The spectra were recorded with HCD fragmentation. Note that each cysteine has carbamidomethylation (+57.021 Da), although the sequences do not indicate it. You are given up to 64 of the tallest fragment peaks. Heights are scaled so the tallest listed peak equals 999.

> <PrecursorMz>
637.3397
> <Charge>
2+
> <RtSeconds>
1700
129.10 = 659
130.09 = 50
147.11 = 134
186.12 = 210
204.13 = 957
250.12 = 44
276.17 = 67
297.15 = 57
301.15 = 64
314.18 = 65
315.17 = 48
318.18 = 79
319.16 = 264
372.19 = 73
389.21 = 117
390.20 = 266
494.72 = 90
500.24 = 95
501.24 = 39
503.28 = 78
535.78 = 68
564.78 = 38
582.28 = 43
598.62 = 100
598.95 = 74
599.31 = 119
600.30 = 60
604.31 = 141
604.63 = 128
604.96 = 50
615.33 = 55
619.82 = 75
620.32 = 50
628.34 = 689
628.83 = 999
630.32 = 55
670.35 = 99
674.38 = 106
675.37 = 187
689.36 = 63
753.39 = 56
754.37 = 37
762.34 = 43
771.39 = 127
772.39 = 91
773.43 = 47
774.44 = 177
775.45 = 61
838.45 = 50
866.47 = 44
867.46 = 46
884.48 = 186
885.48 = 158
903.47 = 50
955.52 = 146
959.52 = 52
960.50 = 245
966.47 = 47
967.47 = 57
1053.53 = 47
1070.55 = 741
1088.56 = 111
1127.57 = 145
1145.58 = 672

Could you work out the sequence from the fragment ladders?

The precursor, m/z 637.3397 with charge state 2+, has neutral mass 1272.665 Da.

y series (read from the C-terminus; start 19.018, water plus a proton):
y1 147.11: +128.09 = K
y2 204.13: +57.02 = G
y3 319.16: +115.03 = a mass that would fit D
y4 390.20: +71.04 = A
y5 503.28: +113.08 = L/I
y7 675.37: +172.09 = maybe A + T; order not shown
y8 774.44: +99.07 = V
y9 903.47: +129.03 = E
y10 960.50: +57.03 = G
y11 1088.56: +128.06 = Q
y12 1145.58: +57.02 = G
MH+ - last y ion: 128.09 = K

b ladder from the N-terminus, baseline proton = 1.007:
b2 186.12: +185.11 = maybe G + K; order not shown
b3 314.18: +128.06 = Q
b 500.24: +186.06 = maybe W, or A + D, or E + G; order not shown
b 599.31: +99.07 = V
b 670.35: +71.04 = A
b 771.39: +101.04 = T
b 884.48: +113.09 = L/I
b 955.52: +71.04 = A
b 1070.55: +115.03 = a mass that would fit D
b 1127.57: +57.02 = G
MH+ - H2O - last b ion: 128.09 = K

The steps fix KGQGEVATLA<gap 115.03>GK, where a mass stands for residues that they leave open. L is written for L/I.

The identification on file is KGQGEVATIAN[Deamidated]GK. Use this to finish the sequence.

N[Deamidated] weighs 115.027, for the gap of 115.03.
Peptide mass: 1272.667 Da (calculated).

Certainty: 99%
Interpreted peaks:
147.11	y1 +K
204.13	y2 +G
319.16	y3 +N[Deamidated]
390.20	y4 +A
503.28	y5 +I
675.37	y7 +AT
774.44	y8 +V
903.47	y9 +E
960.50	y10 +G
1088.56	y11 +Q
1145.58	y12 +G
186.12	b2 +KG
314.18	b3 +Q
500.24	b5 +GE
599.31	b6 +V
670.35	b7 +A
771.39	b8 +T
884.48	b9 +I
955.52	b10 +A
1070.55	b11 +N[Deamidated]
535.78	b11^2
1127.57	b12 +G
129.10	y1-18
130.09	y1-17
301.15	y3-18
372.19	y4-18
564.78	y12-17^2
297.15	b3-17
582.28	b6-17
753.39	b8-18
754.37	b8-17
866.47	b9-18
867.46	b9-17
628.34	precursor-18^2
628.83	precursor-17^2